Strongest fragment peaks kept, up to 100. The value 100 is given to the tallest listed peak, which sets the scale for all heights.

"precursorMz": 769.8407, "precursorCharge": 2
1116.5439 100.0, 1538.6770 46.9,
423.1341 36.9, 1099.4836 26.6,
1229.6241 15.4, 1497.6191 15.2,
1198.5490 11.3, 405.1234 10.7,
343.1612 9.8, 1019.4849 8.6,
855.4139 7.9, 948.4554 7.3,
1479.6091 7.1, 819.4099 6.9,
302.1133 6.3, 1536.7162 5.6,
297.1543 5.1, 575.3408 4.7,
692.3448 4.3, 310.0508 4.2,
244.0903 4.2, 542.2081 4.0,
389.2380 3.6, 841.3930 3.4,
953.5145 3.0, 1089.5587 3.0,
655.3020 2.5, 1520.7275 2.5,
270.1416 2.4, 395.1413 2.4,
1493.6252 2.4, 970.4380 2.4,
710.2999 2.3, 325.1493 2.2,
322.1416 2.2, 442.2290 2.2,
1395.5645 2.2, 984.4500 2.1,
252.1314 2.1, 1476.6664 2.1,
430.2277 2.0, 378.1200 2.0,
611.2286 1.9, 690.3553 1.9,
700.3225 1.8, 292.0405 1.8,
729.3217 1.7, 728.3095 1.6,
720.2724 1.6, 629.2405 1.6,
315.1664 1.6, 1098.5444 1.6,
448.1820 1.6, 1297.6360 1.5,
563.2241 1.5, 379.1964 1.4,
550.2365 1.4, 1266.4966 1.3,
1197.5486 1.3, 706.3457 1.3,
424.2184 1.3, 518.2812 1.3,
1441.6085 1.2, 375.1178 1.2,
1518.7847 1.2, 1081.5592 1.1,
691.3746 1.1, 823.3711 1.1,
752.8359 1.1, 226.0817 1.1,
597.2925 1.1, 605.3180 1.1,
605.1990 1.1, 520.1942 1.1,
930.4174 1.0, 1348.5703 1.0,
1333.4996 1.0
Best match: C(+119.00)SLPAEEDSVLEK (fairly confident, 85%)
Backbone bonds with an ion: 8 of 12
From protein: Microtubule-associated protein 4 (MAP4, P27816)
Location: 635-647
Taxon: Homo sapiens
Stretches of unproven order: C1-S2, S9-V10, L11-K13
Identified fragments:
mz,ion
389.24,y3+ +LEK
575.34,y5+ +SV
690.36,y6+ +D
819.41,y7+ +E
948.46,y8+ +E
1019.48,y9+ +A
1116.54,y10+ +P
1229.62,y11+ +L
310.05,b2+ +C(+119.00)S
423.13,b3+ +L
520.19,b4+ +P
720.27,b6+ +AE
1098.54,y10-H2O+
292.04,b2-H2O+
405.12,b3-H2O+
395.14,a3+
1538.68,parent+
542.21,internal PAEED
629.24,internal PAEEDS

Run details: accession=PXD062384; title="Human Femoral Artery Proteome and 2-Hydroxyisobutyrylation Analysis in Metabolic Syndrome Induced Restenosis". The sample derives from Homo sapiens. Proteins were subjected to digestion with trypsin. Measurements were performed with timsTOF Pro as the instrument. These are deconvoluted peaks, so an ion of higher charge, the precursor included, can appear at its 1+ m/z.